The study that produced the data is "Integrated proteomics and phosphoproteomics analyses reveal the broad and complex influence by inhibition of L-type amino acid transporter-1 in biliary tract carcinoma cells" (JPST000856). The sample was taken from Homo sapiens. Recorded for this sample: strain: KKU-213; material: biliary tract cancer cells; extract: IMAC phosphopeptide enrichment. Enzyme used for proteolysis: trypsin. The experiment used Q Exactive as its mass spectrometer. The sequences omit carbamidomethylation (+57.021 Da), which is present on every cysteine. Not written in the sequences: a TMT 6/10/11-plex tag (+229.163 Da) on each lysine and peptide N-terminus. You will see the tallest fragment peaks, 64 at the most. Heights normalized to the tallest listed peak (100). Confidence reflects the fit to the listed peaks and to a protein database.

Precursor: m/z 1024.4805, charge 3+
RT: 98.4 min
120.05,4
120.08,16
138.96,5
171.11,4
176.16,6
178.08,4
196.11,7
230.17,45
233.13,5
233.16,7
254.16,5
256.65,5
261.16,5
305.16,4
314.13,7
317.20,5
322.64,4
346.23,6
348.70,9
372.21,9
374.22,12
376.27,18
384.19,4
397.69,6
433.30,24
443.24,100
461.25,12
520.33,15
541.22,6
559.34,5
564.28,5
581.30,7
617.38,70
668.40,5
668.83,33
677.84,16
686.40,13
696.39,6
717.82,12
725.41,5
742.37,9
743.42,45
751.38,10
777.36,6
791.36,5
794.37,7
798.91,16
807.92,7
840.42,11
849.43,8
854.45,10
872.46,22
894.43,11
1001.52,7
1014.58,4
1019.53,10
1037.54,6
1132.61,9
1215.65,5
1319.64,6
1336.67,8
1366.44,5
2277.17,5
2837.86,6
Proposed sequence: SGS[+79.9663]PRPTEPTDFLM[+15.9949]LFEGS[+79.9663]PSGK, confident
Calculated mass: 3070.4166 Da
Share of listed intensity explained: 73%
Bond coverage: 10 of 22
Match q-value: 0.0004
Protein's organism: Homo sapiens
Order not shown by the fragments: P4-R5, P6-D11, L13-S19
What each peak is:
120.08  imm(F)
230.17  tag ion
233.16  int. FL-CO
254.16  int. PR
261.16  int. FL
314.13  int. PTD
317.20  b1
346.23  a2
348.70  b5-H3PO4²⁺
372.21  y6-H3PO4²⁺
374.22  b2
376.27  y1
397.69  b5²⁺
433.30  y2
443.24  b3-H3PO4
520.33  y3
541.22  b3
581.30  int. PRPTE
617.38  y4
668.83  b11-H3PO4²⁺
686.40  y5-H3PO4
696.39  b5-H3PO4
717.82  b11²⁺
742.37  b12-H3PO4²⁺
743.42  y6-H3PO4
791.36  b12²⁺
794.37  b5
798.91  b13-H3PO4²⁺
872.46  y7-H3PO4
1019.53  y8-H3PO4
1132.61  y9-H3PO4
1336.67  b11-H3PO4